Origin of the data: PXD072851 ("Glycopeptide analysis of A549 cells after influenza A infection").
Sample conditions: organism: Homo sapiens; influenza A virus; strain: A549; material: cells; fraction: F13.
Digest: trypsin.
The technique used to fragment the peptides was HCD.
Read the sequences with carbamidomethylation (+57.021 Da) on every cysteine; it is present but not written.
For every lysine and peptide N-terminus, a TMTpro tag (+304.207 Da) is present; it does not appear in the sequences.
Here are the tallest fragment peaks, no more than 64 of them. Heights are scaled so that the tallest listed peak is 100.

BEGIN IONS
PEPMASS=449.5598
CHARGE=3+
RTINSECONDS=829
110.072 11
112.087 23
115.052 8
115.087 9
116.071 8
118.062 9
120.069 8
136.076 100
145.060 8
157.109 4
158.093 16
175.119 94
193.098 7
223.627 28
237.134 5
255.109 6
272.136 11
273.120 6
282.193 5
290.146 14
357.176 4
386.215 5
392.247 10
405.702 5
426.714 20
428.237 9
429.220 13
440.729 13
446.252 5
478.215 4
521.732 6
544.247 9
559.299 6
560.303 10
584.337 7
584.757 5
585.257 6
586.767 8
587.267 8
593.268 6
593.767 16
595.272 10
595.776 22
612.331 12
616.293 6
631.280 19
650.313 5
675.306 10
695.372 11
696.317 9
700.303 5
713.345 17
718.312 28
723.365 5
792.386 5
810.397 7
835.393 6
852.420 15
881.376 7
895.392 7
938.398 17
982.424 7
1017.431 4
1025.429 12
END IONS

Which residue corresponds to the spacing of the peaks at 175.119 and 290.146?
Difference 115.027, in line with aspartate (D) (residue mass 115.027).

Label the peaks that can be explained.
112.087 -> imm. R-17, 136.076 -> imm. Y, 157.109 -> y1-18, 158.093 -> y1-17, 175.119 -> y1, 223.627 -> y3(2+), 272.136 -> y2-18, 273.120 -> y2-17, 290.146 -> y2, 392.247 -> b1, 428.237 -> y3-18, 429.220 -> y3-17, 446.252 -> y3, 478.215 -> y8(2+), 544.247 -> y4-17, 584.337 -> a3, 612.331 -> b3, 631.280 -> y5-17, 718.312 -> y6-17, 881.376 -> y7-17, 938.398 -> y8-17

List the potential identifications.
SGYSSDRDR
Estimated probability: 99%
Competing matches: none

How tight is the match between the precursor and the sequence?
Error +2.1 ppm vs. calculated m/z 449.5588.

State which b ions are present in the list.
b1 and b3.

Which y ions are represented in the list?
y1, y2, y3 and y8.